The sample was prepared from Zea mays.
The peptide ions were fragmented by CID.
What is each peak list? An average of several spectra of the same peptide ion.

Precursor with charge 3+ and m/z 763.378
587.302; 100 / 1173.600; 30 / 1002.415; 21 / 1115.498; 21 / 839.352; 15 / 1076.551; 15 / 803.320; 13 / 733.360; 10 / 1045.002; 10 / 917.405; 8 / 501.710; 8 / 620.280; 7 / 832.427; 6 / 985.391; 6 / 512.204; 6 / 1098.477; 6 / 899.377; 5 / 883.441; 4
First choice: AQPNANDQYLPPFVIVDDSGK
Conf.: good, 90%
Not ruled out: nothing close
Modifications: none
Theoretical neutral mass: 2287.1121 Da
Share of listed intensity explained: 87%
Order not shown by the fragments: A1-Q2, P3-Q8, P12-F13, V16-K21
Annotated peaks:
* 620.280 = y6
* 733.360 = y7 +I
* 832.427 = y8 +V
* 1076.551 = y10 +PF
* 1173.600 = y11 +P
* 587.302 = y11^2
* 1045.002 = y19^2
* 839.352 = b8
* 1002.415 = b9 +Y
* 1115.498 = b10 +L
* 985.391 = b9-17
* 1098.477 = b10-17
* 512.204 = internal-PNAND